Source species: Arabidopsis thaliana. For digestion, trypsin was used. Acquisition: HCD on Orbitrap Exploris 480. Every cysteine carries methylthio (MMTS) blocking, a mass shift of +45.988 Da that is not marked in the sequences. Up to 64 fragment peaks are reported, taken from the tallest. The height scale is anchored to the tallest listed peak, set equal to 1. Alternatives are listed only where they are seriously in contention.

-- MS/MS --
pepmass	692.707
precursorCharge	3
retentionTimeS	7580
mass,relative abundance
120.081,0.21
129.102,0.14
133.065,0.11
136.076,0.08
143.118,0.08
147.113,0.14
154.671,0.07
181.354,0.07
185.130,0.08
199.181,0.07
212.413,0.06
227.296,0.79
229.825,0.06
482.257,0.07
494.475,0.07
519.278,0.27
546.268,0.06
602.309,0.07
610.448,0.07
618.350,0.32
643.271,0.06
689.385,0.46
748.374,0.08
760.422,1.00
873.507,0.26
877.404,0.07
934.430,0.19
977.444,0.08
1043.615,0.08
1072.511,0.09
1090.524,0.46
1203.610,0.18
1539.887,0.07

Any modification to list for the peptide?
None to report.

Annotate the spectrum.
y(1)+ at 147.113, y(5)+ at 519.278, y(6)+ at 618.350, y(7)+ at 689.385, y(8)+ at 760.422, y(9)+ at 873.507, y(11)+ at 1043.615, b(7)+ at 748.374, b(8)+ at 877.404, b(9)+ at 934.430, b(11)+ at 1090.524, b(12)+ at 1203.610, y(1)-H2O+ at 129.102, b(11)-H2O+ at 1072.511, internal IA at 185.130, imm(F) at 120.081

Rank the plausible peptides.
#1 LPFDAGFEGVGLIAAVGESVK: 98%

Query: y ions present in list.
y1, y5, y6, y7, y8, y9 and y11.

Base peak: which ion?
Ion: y(8)+. m/z: 760.422. Corresponds to the last 8 residues (AAVGESVK), charge 1+.

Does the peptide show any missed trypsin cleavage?
No missed cleavages.

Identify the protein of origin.
(thale cress) hypothetical protein (AT9943_LOCUS3462, A0A7G2E2S3), residues 374 to 394; the same sequence is also encoded elsewhere (other genes: 4).